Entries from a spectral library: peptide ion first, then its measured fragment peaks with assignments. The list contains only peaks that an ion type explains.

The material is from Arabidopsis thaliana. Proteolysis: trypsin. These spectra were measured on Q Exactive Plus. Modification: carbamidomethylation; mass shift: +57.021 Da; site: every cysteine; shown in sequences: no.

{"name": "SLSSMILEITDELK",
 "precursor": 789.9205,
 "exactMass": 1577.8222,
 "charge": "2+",
 "peakList": [[129.10, 21, "y1-H2O"], [130.09, 8, "y1-NH3"], [147.11, 16, "y1"], [173.13, 100, "a2"], [201.12, 56, "b2"], [215.14, 12, "int. IT"], [217.08, 16, "int. TD"], [219.08, 7, "int. SM"], [243.13, 17, "int. LE"], [260.20, 12, "y2"], [270.14, 10, "b3-H2O"], [288.10, 15, "int. SSM-H2O"], [288.15, 13, "b3"], [306.11, 11, "int. SSM"], [357.18, 18, "b4-H2O"], [389.24, 8, "y3"], [419.20, 8, "int. LSSM"], [459.21, 9, "int. EITD"], [488.21, 24, "b5-H2O"], [504.27, 15, "y4"], [506.22, 14, "b5"], [601.30, 8, "b6-H2O"], [605.31, 28, "y5"], [718.40, 31, "y6"], [847.44, 42, "y7"], [960.52, 84, "y8"], [1073.61, 52, "y9"], [1204.65, 16, "y10"], [1291.68, 18, "y11"], [1378.71, 36, "y12"]]}
Match confidence: 99%

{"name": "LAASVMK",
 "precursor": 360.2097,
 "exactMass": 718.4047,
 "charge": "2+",
 "peakList": [[60.05, 3, "imm. S"], [72.08, 9, "imm. V"], [84.08, 18, "imm. K-NH3"], [86.10, 100, "imm. L/I"], [104.05, 3, "imm. M"], [115.09, 1, "int. AA-CO"], [129.10, 14, "y1-H2O"], [130.09, 8, "y1-NH3"], [143.08, 1, "int. AA"], [147.11, 13, "y1"], [157.13, 26, "a2"], [159.08, 1, "int. AS"], [185.13, 16, "b2"], [187.11, 1, "int. SV"], [212.10, 1, "int. AAS-H2O"], [230.11, 2, "int. AAS"], [240.13, 6, "int. ASV-H2O"], [258.14, 5, "int. ASV"], [260.14, 1, "y2-H2O"], [278.15, 16, "y2"], [329.18, 3, "int. AASV"], [377.22, 2, "y3"], [464.25, 4, "y4"], [517.28, 1, "y5-H2O"], [535.29, 19, "y5"], [606.33, 18, "y6"]]}
Match confidence: 99%

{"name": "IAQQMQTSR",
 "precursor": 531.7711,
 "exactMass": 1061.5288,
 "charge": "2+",
 "peakList": [[74.06, 4, "imm. T"], [84.05, 6, "imm. Q-NH3"], [86.10, 100, "imm. L/I"], [101.07, 24, "imm. Q"], [104.05, 3, "imm. M"], [157.13, 13, "a2"], [175.12, 8, "y1"], [185.13, 11, "b2"], [200.10, 4, "int. AQ"], [257.12, 2, "int. QQ"], [262.15, 4, "y2"], [313.19, 4, "b3"], [328.16, 3, "int. AQQ"], [363.20, 8, "y3"], [430.71, 18, "y7-H2O++"], [474.23, 4, "y4-NH3"], [491.26, 10, "y4"], [523.26, 4, "precursor-NH3++"], [622.30, 14, "y5"], [733.33, 4, "y6-NH3"], [750.36, 23, "y6"], [878.42, 14, "y7"], [932.42, 2, "y8-NH3"], [949.45, 7, "y8"]]}
Match confidence: 99%